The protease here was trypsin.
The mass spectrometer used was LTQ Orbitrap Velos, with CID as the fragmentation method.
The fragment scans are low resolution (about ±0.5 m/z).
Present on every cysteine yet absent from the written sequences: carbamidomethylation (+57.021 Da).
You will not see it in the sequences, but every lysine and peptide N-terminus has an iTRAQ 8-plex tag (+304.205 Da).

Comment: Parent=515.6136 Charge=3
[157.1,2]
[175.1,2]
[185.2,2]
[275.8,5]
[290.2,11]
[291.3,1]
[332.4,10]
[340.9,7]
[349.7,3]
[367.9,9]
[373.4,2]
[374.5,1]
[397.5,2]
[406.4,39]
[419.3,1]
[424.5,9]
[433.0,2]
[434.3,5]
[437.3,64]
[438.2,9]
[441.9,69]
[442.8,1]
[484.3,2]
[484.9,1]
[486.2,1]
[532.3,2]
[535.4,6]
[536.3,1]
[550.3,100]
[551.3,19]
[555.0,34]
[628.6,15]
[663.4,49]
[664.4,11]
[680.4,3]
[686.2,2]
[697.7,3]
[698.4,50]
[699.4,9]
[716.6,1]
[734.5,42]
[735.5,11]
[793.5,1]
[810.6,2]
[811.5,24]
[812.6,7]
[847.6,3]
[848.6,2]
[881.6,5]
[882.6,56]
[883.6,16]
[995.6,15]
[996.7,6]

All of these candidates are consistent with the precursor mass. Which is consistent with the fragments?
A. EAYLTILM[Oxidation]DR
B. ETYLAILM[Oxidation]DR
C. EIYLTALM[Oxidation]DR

Candidate B, ETYLAILM[Oxidation]DR.

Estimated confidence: 0.99
Peaks accounted for: 175.1 = y1, 290.2 = y2, 437.3 = y3, 550.3 = y4, 275.8 = y4^2, 663.4 = y5, 332.4 = y5^2, 734.5 = y6, 367.9 = y6^2, 847.6 = y7, 424.5 = y7^2, 434.3 = b1, 535.4 = b2, 698.4 = b3, 811.5 = b4, 882.6 = b5, 441.9 = b5^2, 995.6 = b6, 555.0 = b7^2, 628.6 = b8^2, 686.2 = b9^2, 680.4 = b3-18, 406.4 = a1, 438.2 = y3+i, 536.3 = b2+i, 551.3 = y4+i, 664.4 = y5+i, 699.4 = b3+i, 735.5 = y6+i, 812.6 = b4+i, 848.6 = y7+i, 883.6 = b5+i, 996.7 = b6+i